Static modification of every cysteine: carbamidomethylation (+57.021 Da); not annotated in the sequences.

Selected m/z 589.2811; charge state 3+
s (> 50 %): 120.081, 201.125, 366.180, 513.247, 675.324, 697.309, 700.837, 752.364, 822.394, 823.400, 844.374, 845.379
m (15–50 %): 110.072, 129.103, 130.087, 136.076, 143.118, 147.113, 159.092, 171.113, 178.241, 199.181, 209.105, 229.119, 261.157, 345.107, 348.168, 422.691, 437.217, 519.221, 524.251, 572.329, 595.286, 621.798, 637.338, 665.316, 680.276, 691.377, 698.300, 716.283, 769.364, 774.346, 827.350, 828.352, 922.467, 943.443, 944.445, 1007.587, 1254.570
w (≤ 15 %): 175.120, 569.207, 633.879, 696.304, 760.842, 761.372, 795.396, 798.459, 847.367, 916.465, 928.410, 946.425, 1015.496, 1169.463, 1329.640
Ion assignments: none
Plausible peptides: not identified

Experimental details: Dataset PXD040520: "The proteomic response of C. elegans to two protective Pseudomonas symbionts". The sample was sourced from Caenorhabditis elegans. The sample: material: whole body; genotype: wild type; treatment: Pseudomonas lurida MYb11; time: 12 h post L4 (young adult); medium: peptone-free medium plates. The digest was prepared with trypsin. Acquired on Orbitrap Fusion Lumos with HCD.